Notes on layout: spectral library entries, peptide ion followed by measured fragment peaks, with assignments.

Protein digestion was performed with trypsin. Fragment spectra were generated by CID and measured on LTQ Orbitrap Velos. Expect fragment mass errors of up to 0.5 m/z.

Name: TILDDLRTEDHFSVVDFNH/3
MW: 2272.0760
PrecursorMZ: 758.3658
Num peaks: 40
592.9 20
618.3 23
625.4 21
631.3 38 y5
632.4 19 y5 iso1
640.7 31
641.6 39
646.4 27 b11-18(2+)
649.4 46 y16(3+)
655.5 55 b11(2+)
675.6 18
687.4 17 y17(3+)
697.1 27
698.7 17
705.8 43
714.7 22
715.4 24
728.9 49 b12(2+)
730.3 21 y6
763.5 19 b13-18(2+)
772.2 22
798.2 45
799.4 20
813.1 32 b14-18(2+)
817.4 49 y7
818.5 17 y7 iso1
822.3 22 b14(2+)
860.5 23
871.7 20 b15(2+)
929.2 62 b16(2+)
930.0 22
964.6 36 y8
974.2 31
1021.4 51
1030.2 100 y17(2+)
1059.9 67 b18(2+)
1060.6 34
1172.7 28 b10
1184.6 19
1297.6 42
Assignment confidence: secure, 99%